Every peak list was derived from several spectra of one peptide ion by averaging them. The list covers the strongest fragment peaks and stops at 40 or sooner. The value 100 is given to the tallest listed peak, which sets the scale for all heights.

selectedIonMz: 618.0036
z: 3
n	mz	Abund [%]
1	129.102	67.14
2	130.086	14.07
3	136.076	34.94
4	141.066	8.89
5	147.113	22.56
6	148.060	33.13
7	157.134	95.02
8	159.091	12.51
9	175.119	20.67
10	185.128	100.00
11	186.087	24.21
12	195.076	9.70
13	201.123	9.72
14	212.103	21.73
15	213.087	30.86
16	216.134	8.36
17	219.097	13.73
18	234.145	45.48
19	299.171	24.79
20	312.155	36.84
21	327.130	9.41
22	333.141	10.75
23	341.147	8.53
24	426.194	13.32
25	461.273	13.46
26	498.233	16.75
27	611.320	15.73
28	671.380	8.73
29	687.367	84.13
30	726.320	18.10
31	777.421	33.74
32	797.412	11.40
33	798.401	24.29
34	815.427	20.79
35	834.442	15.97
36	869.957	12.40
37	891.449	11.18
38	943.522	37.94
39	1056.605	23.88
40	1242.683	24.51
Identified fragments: y(1)-H2O 129.102, y(1)-NH3 130.086, y(1) 147.113, a(2) 157.134, imm(W) 159.091, b(2) 185.128, internal AN 186.087, internal IS 201.123, internal NP 212.103, internal PD 213.087, y(2)-H2O 216.134, y(2) 234.145, b(3) 299.171, internal PDV 312.155, internal NPD 327.130, internal PEN 341.147, internal NPDV 426.194, y(4) 461.273, internal PDVW 498.233, internal PDVWL 611.320, y(11)^2+ 671.380, y(6) 687.367, y(13)^2+ 777.421, y(7)-H2O 797.412, y(7)-NH3 798.401, y(7) 815.427, y(14)^2+ 834.442, y(15)^2+ 869.957, y(8) 943.522, y(9) 1056.605, y(10) 1242.683
Putative peptide: IANPDVWLKQPENISK - confident
Modified residues: none
Calculated mass: 1850.9890 Da
Stretches of unproven order: P4-D5, P11-E12, N13-I14

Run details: The sample derives from Escherichia coli. Fragmentation: HCD.